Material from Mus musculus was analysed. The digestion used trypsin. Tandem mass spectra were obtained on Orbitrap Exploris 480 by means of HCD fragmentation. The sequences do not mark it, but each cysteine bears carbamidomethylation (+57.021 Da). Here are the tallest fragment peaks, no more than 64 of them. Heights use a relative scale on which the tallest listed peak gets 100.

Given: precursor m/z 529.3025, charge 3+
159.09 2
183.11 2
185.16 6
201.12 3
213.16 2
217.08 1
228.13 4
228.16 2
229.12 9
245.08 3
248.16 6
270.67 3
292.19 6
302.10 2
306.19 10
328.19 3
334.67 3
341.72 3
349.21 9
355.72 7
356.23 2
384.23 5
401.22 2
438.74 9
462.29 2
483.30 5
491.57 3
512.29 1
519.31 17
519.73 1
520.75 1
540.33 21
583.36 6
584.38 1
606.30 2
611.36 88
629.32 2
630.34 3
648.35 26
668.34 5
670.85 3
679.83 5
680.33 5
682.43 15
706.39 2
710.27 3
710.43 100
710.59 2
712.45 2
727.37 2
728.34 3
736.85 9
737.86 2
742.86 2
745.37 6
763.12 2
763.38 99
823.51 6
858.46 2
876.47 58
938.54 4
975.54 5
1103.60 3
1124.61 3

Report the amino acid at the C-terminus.
Residue: lysine (K).

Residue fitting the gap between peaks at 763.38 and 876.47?
The gap comes to 113.09. The residue that fits is leucine or isoleucine (L/I), residue mass 113.08.

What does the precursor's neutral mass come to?
Taking the proton mass 1.00728 off the m/z and then multiplying by 3 gives 1584.886 Da.

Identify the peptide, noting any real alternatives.
RQVVGAVIDEGLTTK
Probability: 0.99

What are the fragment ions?
185.16 int VI-CO, 201.12 int ID-CO, 213.16 int VI, 217.08 int DE-CO, 228.13 int QV, 229.12 int ID, 245.08 int DE, 248.16 y2, 270.67 b5²⁺, 302.10 int DEG, 306.19 b6²⁺, 328.19 int VID, 349.21 y3, 355.72 b7²⁺, 384.23 b3, 438.74 y8²⁺, 462.29 y4, 483.30 b4, 519.31 y5, 540.33 b5, 583.36 a6, 611.36 b6, 630.34 y6-H2O, 648.35 y6, 682.43 a7, 706.39 y14-H2O²⁺, 710.43 b7, 745.37 y7-H2O, 763.38 y7, 823.51 b8, 858.46 y8-H2O, 876.47 y8, 938.54 b9, 975.54 y9, 1103.60 y11, 1124.61 b11